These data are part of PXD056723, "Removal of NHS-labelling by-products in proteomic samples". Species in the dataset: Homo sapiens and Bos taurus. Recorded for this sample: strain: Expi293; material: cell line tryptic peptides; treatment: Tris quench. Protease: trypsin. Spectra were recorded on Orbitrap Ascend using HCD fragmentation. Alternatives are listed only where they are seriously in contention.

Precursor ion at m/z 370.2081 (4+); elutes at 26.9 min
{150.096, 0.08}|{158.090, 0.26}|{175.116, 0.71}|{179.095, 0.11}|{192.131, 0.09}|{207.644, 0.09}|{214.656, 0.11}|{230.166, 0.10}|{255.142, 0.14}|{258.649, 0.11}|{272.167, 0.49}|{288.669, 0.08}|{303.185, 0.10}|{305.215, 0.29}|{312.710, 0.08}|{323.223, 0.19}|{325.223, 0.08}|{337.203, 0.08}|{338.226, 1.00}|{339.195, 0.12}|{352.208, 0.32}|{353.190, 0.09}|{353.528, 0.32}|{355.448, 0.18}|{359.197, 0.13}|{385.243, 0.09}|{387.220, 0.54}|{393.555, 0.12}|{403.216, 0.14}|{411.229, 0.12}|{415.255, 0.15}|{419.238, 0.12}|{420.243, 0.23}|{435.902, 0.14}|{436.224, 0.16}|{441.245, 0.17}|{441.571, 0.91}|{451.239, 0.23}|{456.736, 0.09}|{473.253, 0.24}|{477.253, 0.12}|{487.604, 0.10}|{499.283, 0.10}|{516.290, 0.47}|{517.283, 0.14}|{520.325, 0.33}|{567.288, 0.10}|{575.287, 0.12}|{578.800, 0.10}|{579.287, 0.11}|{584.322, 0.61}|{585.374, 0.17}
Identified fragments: 175.116 y1 +R, 272.167 y2 +P, 419.238 y3 +F, 516.290 y4 +P, 258.649 y4²⁺, 387.220 y6²⁺ +TR, 353.528 y8³⁺ +RE, 420.243 b1 +[TMTpro]-D, 288.669 b2²⁺ +R, 353.190 b3²⁺ +E, 158.090 y1-NH3, 255.142 y2-NH3, 473.253 b5-NH3²⁺
Hits: {"[TMTpro]-DRETRPFPR": "almost certain, 98%"}
Modified residues: a TMTpro tag on the N-terminus; Elemental formula: C58[13C]7H105N19[15N]2O18; Mass error: -6.0 ppm; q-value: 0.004